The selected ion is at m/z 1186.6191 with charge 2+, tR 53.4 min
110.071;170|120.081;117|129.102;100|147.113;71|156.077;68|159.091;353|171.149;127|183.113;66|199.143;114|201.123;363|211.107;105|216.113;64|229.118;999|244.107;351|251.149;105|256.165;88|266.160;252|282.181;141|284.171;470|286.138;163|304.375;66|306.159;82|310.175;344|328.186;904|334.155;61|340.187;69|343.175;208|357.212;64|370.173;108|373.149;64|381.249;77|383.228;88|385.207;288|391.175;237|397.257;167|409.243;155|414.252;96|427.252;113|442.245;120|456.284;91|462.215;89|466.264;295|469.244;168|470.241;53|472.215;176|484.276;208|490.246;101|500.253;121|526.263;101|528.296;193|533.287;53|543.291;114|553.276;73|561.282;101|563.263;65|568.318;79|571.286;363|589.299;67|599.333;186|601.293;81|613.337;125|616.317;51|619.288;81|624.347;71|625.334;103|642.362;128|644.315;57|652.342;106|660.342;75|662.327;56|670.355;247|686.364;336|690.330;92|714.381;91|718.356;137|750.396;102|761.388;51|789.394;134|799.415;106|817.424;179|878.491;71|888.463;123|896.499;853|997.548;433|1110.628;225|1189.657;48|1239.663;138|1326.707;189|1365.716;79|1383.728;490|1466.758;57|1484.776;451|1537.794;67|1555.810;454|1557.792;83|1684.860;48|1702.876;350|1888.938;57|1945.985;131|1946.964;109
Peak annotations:
229.118  b2
328.186  b3
896.499  y8
1383.728  y13
284.171  y2
1555.810  y15
1484.776  y14
997.548  y9
201.123  a2
159.091  immonium W
244.107  GW internal
1702.876  y16
310.175  b3-H2O
686.364  y6
466.264  b5-H2O
266.160  y2-H2O
670.355  b6
391.175  GWF internal
1110.628  y10
343.175  VGW internal
484.276  b5
528.296  y4
1326.707  y12
599.333  y5
817.424  b7
110.071  immonium H
397.257  y3
409.243  b4-H2O
1239.663  y11
1945.985  y18
642.362  a6
171.149  VV-CO internal
613.337  PISAMI internal
888.463  b8
500.253  PISAM internal
442.245  VVGW internal
120.081  immonium F
199.143  VV internal
427.252  b4
799.415  b7-H2O
652.342  b6-H2O
251.149  IH internal
211.107  b2-H2O
490.246  VGWF internal
129.102  y1-H2O
456.284  a5
462.215  GWFA internal
256.165  VVG internal
306.159  WF-CO internal
1365.716  y13-H2O
147.113  y1
878.491  y8-H2O
1537.794  y15-H2O
216.113  GW-CO internal
334.155  WF internal
1466.758  y14-H2O
1684.860  y16-H2O
Leading candidate: EVVVGWFATGSEITPISAMIHK
How sure: near certain
Also possible: none found
Chemical formula: C109H170N26O31S; Theoretical neutral mass: 2371.2246 Da; Share of listed intensity explained: 75%; Bonds covered: 19 of 21; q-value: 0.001; Source protein: MPN domain-containing protein (PCOR1329_LOCUS75636, A0ABN9XGP5); Order not fixed by the main ion series: E1-V2, P15-I16

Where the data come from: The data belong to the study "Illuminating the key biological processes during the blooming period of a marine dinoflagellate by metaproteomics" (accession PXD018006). Source species: Prorocentrum donghaiense. Recorded for this sample: material: cells (field phytoplankton); setting: coastal sea, dinoflagellate bloom area; extract: tryptic peptides, high-pH reversed-phase fraction. Digestion of the proteins employed trypsin. Fragmentation was carried out by HCD, with Q Exactive HF as the instrument.